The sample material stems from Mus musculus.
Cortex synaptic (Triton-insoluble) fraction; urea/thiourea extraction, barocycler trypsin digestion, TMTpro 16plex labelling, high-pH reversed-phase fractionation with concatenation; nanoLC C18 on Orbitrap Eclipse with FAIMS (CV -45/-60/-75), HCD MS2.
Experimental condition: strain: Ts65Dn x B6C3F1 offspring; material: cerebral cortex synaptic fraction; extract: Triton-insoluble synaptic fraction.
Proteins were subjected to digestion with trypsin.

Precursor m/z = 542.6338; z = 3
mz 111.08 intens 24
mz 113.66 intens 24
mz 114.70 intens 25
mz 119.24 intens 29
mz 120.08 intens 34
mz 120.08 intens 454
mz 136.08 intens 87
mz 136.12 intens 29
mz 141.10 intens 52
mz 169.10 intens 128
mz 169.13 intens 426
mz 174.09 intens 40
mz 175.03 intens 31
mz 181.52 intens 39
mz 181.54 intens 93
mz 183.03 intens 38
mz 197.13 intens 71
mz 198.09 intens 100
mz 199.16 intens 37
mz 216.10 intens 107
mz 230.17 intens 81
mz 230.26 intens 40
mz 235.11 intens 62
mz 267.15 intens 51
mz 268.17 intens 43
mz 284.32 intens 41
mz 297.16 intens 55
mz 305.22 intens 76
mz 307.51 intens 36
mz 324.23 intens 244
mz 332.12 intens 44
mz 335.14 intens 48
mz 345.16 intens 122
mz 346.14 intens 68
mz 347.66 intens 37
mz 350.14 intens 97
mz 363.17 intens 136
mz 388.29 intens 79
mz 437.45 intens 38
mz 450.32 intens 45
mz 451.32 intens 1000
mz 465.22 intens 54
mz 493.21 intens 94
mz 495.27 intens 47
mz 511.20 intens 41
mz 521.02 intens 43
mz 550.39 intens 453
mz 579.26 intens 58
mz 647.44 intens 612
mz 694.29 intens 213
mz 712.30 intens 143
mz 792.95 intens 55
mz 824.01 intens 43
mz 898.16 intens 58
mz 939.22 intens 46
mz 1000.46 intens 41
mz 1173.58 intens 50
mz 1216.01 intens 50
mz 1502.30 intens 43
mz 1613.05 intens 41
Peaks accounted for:
mz,ion
451.32,y1
550.39,y2
647.44,y3
324.23,y3++
216.10,b2
363.17,b3
712.30,b6
198.09,b2-H2O
345.16,b3-H2O
346.14,b3-NH3
493.21,b4-NH3
579.26,b5-H2O
694.29,b6-H2O
141.10,internal PA-CO
169.10,internal PA
169.13,internal VP-CO
197.13,internal VP
235.11,internal SF
268.17,internal PAV
332.12,internal FSD-H2O
350.14,internal FSD
120.08,F immonium
305.22,tag ion
Proposed sequence: QSFFSDPAVPVK[+304.2071] (confidence 99%)
Modified residues: a TMTpro tag on K12
Elemental formula: C70[13C]7H117N15[15N]2O21
Error: +0.6 ppm
Bond coverage: 6 of 11
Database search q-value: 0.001
Source protein: Gamma-aminobutyric acid type B receptor subunit 1 (Gabbr1, Q9WV18)
Protein positions: 340-351
Order taken from the database: Q1-S2, F4-D6, P7-V9